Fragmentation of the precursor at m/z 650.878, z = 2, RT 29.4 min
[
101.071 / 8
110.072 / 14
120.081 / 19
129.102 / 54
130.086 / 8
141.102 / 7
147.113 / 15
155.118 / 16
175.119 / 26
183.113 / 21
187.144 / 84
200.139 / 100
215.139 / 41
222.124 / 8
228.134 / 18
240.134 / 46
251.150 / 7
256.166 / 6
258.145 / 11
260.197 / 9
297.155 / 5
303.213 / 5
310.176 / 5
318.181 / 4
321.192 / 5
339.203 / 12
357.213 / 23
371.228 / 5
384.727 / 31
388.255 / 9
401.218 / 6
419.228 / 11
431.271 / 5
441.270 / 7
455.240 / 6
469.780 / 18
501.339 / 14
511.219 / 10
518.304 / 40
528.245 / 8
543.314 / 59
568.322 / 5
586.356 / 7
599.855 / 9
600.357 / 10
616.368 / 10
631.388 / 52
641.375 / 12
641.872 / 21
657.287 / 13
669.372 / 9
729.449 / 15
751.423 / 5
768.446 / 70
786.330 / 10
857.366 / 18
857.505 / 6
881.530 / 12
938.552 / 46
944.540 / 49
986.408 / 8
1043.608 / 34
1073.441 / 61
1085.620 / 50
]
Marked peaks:
m/z 129.102: y1-H2O
m/z 944.540: y8
m/z 240.134: b2-H2O
m/z 1043.608: y9
m/z 357.213: b3
m/z 641.872: precursor-H2O++
m/z 147.113: y1
m/z 729.449: y6
m/z 501.339: y4
m/z 339.203: b3-H2O
m/z 258.145: b2
m/z 616.368: y5
m/z 260.197: y2
m/z 388.255: y3
m/z 130.086: y1-NH3
m/z 101.071: imm(Q)
m/z 586.356: y10++
m/z 857.505: y7
m/z 371.228: y3-NH3
Top hit: EKVSQLDIQIK (almost certain)
Calculated monoisotopic mass: 1299.7398 Da; Bonds covered: 10 of 10; From protein: Early endosome antigen 1 (EEA1, Q15075); Residues: 635-645; Species: Homo sapiens; Residues whose order the peaks leave open: none
Probably co-isolated: TLFGLHLSQKR (2+), giving y1 175.119, b2 215.139, y2 303.213, b4 419.228, y3 431.271, y4 518.304, y5 631.388, b6 669.372, y6 768.446, y7 881.530, y8 938.552, y9 1085.620

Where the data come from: Organism(s): Homo sapiens. The peptides come from proteins digested with trypsin. Mass spectrometer: Q Exactive. Fragmentation method: HCD.